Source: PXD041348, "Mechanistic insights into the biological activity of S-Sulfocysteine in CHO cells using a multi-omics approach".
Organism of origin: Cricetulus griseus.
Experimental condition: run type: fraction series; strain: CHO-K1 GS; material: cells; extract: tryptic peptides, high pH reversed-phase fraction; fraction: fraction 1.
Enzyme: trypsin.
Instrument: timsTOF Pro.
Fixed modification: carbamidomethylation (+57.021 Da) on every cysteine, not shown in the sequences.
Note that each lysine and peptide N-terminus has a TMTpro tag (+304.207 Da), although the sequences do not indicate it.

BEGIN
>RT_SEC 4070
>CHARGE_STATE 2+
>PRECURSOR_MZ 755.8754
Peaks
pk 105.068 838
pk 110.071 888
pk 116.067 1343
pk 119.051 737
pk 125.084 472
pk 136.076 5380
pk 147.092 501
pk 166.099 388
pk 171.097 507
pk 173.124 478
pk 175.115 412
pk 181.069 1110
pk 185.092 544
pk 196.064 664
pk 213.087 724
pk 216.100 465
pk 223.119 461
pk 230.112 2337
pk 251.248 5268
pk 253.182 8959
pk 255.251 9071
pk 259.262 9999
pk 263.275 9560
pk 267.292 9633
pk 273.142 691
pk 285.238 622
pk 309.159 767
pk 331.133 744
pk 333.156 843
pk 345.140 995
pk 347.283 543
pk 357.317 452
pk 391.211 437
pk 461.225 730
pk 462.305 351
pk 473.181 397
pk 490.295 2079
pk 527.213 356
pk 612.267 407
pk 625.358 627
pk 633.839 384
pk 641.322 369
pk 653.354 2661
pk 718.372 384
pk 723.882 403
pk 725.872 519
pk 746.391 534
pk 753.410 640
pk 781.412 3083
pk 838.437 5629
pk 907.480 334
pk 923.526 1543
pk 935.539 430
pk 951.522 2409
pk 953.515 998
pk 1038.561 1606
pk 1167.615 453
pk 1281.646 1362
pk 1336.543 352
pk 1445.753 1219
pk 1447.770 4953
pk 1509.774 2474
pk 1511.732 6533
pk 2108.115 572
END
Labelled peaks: [(838.44, "b5"), (136.08, "immonium Y"), (781.41, "b4"), (653.35, "b3"), (951.52, "b6"), (230.11, "y2"), (490.30, "b2"), (1038.56, "b7"), (923.53, "a6"), (1281.65, "b9"), (345.14, "y3"), (213.09, "y2-NH3"), (625.36, "a3"), (462.31, "a2")]
Interpretation: GQYQGLSQDPN
Certainty: 99%
Mods: only the fixed ones | Molecular formula: C58[13C]7H100N16[15N]2O23 | Monoisotopic mass: 1509.7384 Da | Share of listed intensity explained: 25% | Backbone bonds with an ion: 8 of 10 | Observed mass: 1509.736 Da | Cleavage: one end was not made by the enzyme